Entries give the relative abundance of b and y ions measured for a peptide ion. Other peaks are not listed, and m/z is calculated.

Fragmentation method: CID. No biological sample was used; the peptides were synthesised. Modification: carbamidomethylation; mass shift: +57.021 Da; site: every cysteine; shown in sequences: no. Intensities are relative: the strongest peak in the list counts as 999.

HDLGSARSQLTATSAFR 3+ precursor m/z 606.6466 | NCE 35
(253.093, 170) b2; (366.177, 30) b3; (369.188, 20) b7^2
(423.199, 10) b4; (476.733, 30) b9^2; (480.257, 20) y4
(510.231, 10) b5; (533.275, 40) b10^2; (541.285, 10) y10^2
(581.268, 40) b6; (583.799, 30) b11^2; (619.318, 30) b12^2
(652.341, 100) y6; (654.855, 20) y12^2; (698.371, 60) y13^2
(726.881, 390) y14^2; (753.389, 50) y7; (783.423, 999) y15^2
(822.410, 20) b16^2; (840.937, 729) y16^2; (866.473, 20) y8

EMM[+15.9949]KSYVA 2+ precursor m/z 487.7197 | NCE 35
(189.123, 346) y2; (261.090, 38) b2; (352.187, 77) y3
(357.678, 77) y6^2; (393.662, 77) b6^2; (408.126, 77) b3
(423.198, 500) y7^2; (439.219, 77) y4; (443.196, 999) b7^2
(567.314, 192) y5; (714.349, 192) y6; (786.316, 154) b6
(845.390, 38) y7; (885.384, 77) b7

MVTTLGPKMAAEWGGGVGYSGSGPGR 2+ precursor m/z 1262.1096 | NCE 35
(386.215, 30) y4; (433.212, 30) b4; (473.247, 40) y5
(530.268, 60) y6; (546.296, 20) b5; (554.263, 40) y13^2
(603.317, 10) b6; (617.300, 190) y7; (647.302, 20) y14^2
(700.370, 10) b7; (708.854, 40) b13^2; (737.365, 50) b14^2
(765.876, 10) b15^2; (780.363, 110) y8; (794.387, 30) b16^2
(828.465, 60) b8; (837.385, 440) y9; (843.921, 30) b17^2
(848.381, 10) y18^2; (872.431, 100) b18^2; (912.428, 20) y19^2
(936.453, 70) y10; (959.505, 170) b9; (960.955, 270) y20^2
(989.465, 390) y21^2; (993.475, 210) y11; (1025.990, 70) b21^2
(1030.542, 150) b10; (1046.007, 150) y22^2; (1050.496, 430) y12
(1069.506, 50) b22^2; (1096.531, 340) y23^2; (1098.017, 90) b23^2
(1101.579, 130) b11; (1107.518, 899) y13; (1146.543, 360) b24^2
(1175.054, 60) b25^2; (1196.589, 110) y25^2; (1230.622, 839) b12
(1293.597, 999) y14; (1416.701, 130) b13; (1422.640, 490) y15
(1473.723, 80) b14; (1493.677, 629) y16; (1530.744, 50) b15
(1564.714, 899) y17; (1587.766, 20) b16; (1686.834, 160) b17
(1695.754, 460) y18; (1743.856, 40) b18; (1823.849, 100) y19
(1906.919, 30) b19; (1920.902, 300) y20; (1977.924, 480) y21
(1993.951, 20) b20

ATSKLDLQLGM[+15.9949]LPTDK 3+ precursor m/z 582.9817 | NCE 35
(230.624, 20) y4^2; (260.124, 30) b3; (262.140, 20) y2
(360.683, 20) y6^2; (363.187, 10) y3; (365.211, 30) b7^2
(388.219, 50) b4; (389.194, 150) y7^2; (429.240, 430) b8^2
(445.736, 440) y8^2; (460.240, 569) y4; (485.782, 639) b9^2
(501.303, 70) b5; (509.766, 130) y9^2; (514.293, 210) b10^2
(566.308, 120) y10^2; (573.324, 310) y5; (587.810, 50) b11^2
(616.330, 70) b6; (623.821, 30) y11^2; (644.352, 569) b12^2
(680.363, 20) y12^2; (692.879, 60) b13^2; (720.360, 190) y6
(729.414, 90) b7; (743.403, 60) b14^2; (744.411, 50) y13^2
(777.381, 999) y7; (787.927, 529) y14^2; (800.916, 200) b15^2
(838.450, 40) y15^2; (857.473, 450) b8; (890.465, 490) y8
(970.557, 80) b9; (1018.524, 40) y9; (1027.578, 20) b10
(1174.614, 10) b11; (1287.698, 10) b12

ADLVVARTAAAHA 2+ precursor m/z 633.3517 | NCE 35
(227.114, 110) y2; (298.151, 50) y3; (300.155, 50) b3
(369.188, 60) y4; (384.709, 20) y8^2; (399.224, 40) b4
(434.243, 60) y9^2; (440.225, 40) y5; (449.261, 10) b9^2
(483.778, 80) y10^2; (484.780, 30) b10^2; (498.292, 30) b5
(520.298, 30) b11^2; (540.320, 999) y11^2; (569.329, 70) b6
(588.828, 460) b12^2; (597.833, 370) y12^2; (697.374, 60) y7
(725.430, 50) b7; (768.411, 170) y8; (826.478, 30) b8
(867.480, 170) y9; (897.515, 120) b9; (966.548, 40) y10
(968.552, 190) b10; (1039.589, 629) b11